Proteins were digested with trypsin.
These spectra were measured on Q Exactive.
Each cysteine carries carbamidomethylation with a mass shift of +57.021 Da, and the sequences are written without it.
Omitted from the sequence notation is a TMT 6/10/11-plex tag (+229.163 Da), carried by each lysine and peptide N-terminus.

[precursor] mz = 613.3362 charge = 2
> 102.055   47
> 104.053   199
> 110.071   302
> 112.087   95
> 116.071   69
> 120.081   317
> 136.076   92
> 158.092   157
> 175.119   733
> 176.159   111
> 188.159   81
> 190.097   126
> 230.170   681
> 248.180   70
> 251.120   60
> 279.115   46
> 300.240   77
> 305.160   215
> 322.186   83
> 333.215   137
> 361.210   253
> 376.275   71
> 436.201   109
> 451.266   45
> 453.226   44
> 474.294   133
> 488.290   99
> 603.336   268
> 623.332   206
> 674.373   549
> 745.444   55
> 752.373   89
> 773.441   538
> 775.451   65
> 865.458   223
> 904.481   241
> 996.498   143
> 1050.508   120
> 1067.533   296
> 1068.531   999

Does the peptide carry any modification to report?
Negative.

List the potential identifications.
MLEAVMFR
ID confidence: 99%
Alternative assignments: none

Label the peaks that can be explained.
175.119 y1
230.170 intact tag
674.373 b4
773.441 b5
120.081 immonium F
603.336 b3
361.210 b1
904.481 b6
865.458 y7
305.160 y2-NH3
623.332 y5
104.053 immonium M
158.092 y1-NH3
333.215 a1
474.294 b2
436.201 y3-NH3
112.087 immonium R-NH3
752.373 y6
322.186 y2
251.120 internal MF-CO
745.444 a5
102.055 immonium E
279.115 internal MF
453.226 y3

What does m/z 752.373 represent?
mz=752.373; ion=y6; description=the last 6 residues (EAVMFR), charge 1+

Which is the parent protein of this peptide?
Cholesterol 24-hydroxylase (NEMVEDRAFT_v1g180149, A7RNE6), residues 221 to 228.

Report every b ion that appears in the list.
b1, b2, b3, b4, b5 and b6.

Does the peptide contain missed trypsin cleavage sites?
None.